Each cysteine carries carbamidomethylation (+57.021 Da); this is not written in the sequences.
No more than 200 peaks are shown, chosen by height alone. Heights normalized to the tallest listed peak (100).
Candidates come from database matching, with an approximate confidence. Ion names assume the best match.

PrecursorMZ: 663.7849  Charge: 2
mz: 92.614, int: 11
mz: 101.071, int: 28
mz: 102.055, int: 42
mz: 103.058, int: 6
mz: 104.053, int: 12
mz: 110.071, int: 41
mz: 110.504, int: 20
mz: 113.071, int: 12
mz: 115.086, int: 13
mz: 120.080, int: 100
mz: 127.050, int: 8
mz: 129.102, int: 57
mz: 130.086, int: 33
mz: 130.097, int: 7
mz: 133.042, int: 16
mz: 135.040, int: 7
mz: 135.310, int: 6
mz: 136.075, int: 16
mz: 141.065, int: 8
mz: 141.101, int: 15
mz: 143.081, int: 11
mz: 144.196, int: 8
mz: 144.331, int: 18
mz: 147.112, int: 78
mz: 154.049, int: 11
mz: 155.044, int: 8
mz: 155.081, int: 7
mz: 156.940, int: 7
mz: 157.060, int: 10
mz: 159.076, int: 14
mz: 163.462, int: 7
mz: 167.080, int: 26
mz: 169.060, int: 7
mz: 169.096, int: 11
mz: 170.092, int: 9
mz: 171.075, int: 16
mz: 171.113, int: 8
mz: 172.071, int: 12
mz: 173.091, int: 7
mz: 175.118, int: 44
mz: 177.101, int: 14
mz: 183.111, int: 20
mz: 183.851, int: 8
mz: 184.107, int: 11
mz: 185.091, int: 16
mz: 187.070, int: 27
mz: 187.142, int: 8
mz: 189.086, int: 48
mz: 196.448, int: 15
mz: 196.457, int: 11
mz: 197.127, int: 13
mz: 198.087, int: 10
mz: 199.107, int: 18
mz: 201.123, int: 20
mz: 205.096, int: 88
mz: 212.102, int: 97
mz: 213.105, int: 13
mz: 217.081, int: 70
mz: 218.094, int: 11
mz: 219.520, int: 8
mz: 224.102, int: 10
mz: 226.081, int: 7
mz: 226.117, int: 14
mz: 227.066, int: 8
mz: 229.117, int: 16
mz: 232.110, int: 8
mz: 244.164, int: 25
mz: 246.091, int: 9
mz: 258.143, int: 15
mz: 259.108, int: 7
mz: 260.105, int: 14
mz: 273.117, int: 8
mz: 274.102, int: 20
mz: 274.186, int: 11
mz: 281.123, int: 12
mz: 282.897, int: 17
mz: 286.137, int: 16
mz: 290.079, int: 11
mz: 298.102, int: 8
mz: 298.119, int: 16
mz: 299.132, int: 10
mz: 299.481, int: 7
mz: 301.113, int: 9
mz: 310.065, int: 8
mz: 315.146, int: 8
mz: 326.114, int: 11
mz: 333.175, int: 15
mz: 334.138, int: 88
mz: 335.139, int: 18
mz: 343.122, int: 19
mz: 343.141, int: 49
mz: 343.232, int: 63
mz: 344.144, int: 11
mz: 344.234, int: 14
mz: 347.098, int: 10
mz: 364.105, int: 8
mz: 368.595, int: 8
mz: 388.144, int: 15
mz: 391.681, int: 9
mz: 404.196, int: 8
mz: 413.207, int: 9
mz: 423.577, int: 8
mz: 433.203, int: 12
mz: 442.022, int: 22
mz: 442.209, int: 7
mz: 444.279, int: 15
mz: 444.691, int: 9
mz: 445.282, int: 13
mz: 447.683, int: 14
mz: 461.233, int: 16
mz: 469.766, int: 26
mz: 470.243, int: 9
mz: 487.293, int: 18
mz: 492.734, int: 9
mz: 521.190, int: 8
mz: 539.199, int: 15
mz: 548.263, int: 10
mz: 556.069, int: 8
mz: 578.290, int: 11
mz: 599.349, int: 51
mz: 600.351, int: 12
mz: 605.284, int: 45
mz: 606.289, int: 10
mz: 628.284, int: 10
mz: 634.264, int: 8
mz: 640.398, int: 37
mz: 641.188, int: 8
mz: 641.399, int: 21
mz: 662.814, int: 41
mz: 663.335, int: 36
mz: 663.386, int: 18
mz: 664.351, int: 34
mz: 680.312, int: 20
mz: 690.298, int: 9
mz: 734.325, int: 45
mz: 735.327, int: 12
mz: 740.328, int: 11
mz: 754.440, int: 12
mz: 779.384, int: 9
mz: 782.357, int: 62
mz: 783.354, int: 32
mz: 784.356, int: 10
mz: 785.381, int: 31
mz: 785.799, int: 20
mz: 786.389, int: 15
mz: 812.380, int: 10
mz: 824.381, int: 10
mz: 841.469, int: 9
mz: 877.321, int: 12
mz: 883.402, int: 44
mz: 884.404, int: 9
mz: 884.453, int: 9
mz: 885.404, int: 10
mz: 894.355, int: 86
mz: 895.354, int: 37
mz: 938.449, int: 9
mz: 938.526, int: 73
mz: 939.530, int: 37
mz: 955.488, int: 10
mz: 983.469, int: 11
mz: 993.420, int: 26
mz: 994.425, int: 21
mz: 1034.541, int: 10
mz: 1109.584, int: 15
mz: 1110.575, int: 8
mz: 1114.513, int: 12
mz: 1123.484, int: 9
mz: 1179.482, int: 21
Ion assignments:
147.11	y1 +K
333.18	y3 +GE
461.23	y4 +Q
548.26	y5 +S
605.28	y6 +G
734.33	y7 +E
894.36	y8 +C
447.68	y8^2
993.42	y9 +V
1179.48	y11 +GE
205.10	b2 +FG
334.14	b3 +E
433.20	b4 +V
129.10	y1-H2O
130.09	y1-NH3
258.14	y2-H2O
177.10	a2
273.12	GSQ internal
274.10	EGS internal
286.14	GEV internal
347.10	CEG internal
101.07	Q immonium
102.06	E immonium
120.08	F immonium
133.04	C(cam) immonium
103.06	E immonium isotope
335.14	b3 isotope
606.29	y6 isotope
735.33	y7 isotope
895.35	y8 isotope
994.43	y9 isotope
Candidates:
* FGEVCEGSQGEK (99%)
Chemical formula: C54H83N15O22S
Calculated monoisotopic mass: 1325.5558 Da
Precursor mass error: -0.4 ppm
Bond coverage: 10 of 11
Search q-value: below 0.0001
Protein match: NLR family CARD domain-containing protein 3-like (nlrc3l1, A0A671W540)
Location: 258-269
Residues whose order the peaks leave open: G10-E11

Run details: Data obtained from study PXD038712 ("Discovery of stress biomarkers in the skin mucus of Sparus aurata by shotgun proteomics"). Organism of origin: Sparus aurata. Recorded for this sample: material: skin mucus; treatment: hypoxia. Digestion was done with trypsin. The data come from Q Exactive.